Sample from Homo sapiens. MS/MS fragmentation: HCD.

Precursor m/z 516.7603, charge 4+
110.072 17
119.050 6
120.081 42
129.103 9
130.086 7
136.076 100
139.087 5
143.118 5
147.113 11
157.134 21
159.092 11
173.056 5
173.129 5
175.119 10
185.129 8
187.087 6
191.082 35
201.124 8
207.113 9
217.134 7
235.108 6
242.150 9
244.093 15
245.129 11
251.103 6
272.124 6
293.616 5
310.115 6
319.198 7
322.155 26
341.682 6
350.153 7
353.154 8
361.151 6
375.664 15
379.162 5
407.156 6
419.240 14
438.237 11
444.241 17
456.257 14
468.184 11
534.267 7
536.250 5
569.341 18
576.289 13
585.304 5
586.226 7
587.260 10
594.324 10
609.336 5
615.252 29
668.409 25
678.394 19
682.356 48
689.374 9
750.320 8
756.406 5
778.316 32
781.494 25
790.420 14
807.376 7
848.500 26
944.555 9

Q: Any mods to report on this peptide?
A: Negative.

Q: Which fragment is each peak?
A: 136.076 imm Y, 120.081 imm F, 778.316 b7, 615.252 b6, 668.409 y6, 781.494 y7, 569.341 y5, 110.072 imm H, 244.093 internal GDA, 456.257 y4, 468.184 b5, 147.113 y1, 587.260 a6, 594.324 y11^2+, 129.103 y1-H2O, 944.555 y8, 207.113 internal AY-CO, 750.320 a7, 201.124 y2-NH3, 353.154 b4, 319.198 y3, 130.086 y1-NH3, 272.124 internal VGD, 407.156 internal GDAY, 235.108 internal AY, 310.115 internal HGD, 173.056 internal GD

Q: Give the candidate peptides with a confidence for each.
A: SAHGDFYVGDAYLVLHTAK (99%)